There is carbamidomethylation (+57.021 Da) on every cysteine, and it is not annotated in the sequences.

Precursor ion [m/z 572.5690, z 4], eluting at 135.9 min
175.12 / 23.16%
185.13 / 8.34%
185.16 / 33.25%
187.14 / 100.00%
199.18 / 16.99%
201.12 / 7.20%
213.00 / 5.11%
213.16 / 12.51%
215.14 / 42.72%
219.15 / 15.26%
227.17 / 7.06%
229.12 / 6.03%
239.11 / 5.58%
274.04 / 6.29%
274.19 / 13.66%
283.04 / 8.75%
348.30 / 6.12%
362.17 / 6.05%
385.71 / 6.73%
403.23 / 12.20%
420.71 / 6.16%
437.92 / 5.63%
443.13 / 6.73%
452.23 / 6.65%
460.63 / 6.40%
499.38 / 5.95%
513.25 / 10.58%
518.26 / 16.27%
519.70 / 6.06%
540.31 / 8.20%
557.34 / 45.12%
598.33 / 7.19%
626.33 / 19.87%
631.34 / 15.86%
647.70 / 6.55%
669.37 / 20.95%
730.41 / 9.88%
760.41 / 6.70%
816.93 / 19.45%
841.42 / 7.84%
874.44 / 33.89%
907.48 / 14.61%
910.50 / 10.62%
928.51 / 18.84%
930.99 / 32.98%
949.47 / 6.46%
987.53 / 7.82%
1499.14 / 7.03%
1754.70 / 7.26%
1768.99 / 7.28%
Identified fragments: 175.12 -> y1 +R; 669.37 -> y5; 907.48 -> y7 +TH; 816.93 -> y13 2+; 874.44 -> y14 2+ +D; 930.99 -> y15 2+ +L; 987.53 -> y16 2+ +L; 215.14 -> b2 +TL; 452.23 -> y3-NH3; 187.14 -> a2; 185.16 -> internal-LV-CO; 199.18 -> internal-LL-CO; 201.12 -> internal-SI; 213.16 -> internal-LV; 227.17 -> internal-LL; 229.12 -> internal-LD; 239.11 -> internal-TH
Peptide call: TLVLLDNLNIRDTHSIFFR (confidence 0.90)
PTMs: none | Elemental formula: C104H167N29O29 | Calculated monoisotopic mass: 2286.2485 Da | Mass error: -0.7 ppm | Share of listed intensity explained: 54% | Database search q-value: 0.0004 | Observed mass: 2286.247 Da | Stretches of unproven order: T1-L2, N7-D12, T13-H14, S15-F18

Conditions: Sample from Sparus aurata. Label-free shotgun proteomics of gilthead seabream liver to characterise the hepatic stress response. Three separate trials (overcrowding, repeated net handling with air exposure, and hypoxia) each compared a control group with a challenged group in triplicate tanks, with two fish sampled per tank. Sample conditions: material: liver; trial: net handling; time: 45 days. The protease used was trypsin. Measurements were performed with Q Exactive as the instrument.